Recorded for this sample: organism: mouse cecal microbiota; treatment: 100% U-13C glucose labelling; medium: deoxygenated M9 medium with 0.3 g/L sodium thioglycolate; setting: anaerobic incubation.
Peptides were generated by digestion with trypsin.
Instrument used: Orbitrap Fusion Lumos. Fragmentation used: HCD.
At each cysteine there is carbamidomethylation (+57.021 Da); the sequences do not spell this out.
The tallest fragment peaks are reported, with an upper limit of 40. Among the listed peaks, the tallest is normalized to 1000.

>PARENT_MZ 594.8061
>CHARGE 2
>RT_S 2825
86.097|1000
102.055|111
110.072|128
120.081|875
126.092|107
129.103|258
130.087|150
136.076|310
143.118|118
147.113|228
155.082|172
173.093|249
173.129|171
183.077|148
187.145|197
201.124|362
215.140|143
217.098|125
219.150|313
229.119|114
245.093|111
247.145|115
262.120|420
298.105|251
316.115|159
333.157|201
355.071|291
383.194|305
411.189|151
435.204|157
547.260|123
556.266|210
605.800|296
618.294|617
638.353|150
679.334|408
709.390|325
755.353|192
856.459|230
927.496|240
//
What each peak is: 147.113 y1 +K, 638.353 y6, 709.390 y7 +A, 856.459 y8 +F, 927.496 y9 +A, 262.120 b2 +FN, 333.157 b3 +A, 129.103 y1-H2O, 130.087 y1-NH3, 245.093 b2-NH3, 86.097 imm(L/I), 120.081 imm(F), 136.076 imm(Y)
Proposed peptide: FNAFASAGYLK
Est. probability: 0.99
Could also be: nothing close
PTMs: none; Precursor mass error: +0.1 ppm; Explained intensity: 44%; Cleavages seen: 5 of 10; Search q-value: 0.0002